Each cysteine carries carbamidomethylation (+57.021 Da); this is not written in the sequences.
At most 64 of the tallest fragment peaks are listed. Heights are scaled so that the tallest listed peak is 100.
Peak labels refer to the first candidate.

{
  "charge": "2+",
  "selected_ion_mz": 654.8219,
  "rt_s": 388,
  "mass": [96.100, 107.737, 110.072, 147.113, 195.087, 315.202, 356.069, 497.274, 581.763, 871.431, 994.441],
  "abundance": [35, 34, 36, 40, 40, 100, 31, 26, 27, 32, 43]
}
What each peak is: immonium H = 110.072 | y1 = 147.113 | b2 = 195.087 | y3 = 315.202 | b11^2 = 581.763 | y8 = 871.431 | b9 = 994.441
Sequence: HGDKGPECLPAK
Posterior probability: 90%
Close rivals: nothing close
Mods: only the fixed ones; Precursor mass error: +0.0 ppm; Protein match: Oleate hydratase (ASPBRDRAFT_133809, A0A1L9U9A2); Species: Aspergillus brasiliensis; Precursor neutral mass: 1307.629 Da; Stretches of unproven order: H1-G2, D3-K4, G5-L9, P10-A11

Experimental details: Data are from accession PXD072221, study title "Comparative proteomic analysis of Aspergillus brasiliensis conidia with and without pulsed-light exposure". Sampled organism(s): Aspergillus brasiliensis CBS 101740. Conditions of this sample: strain: CBS 101740; material: conidia; treatment: untreated control; dose: 0 J/cm2. Protease: trypsin. Measured on Q Exactive HF.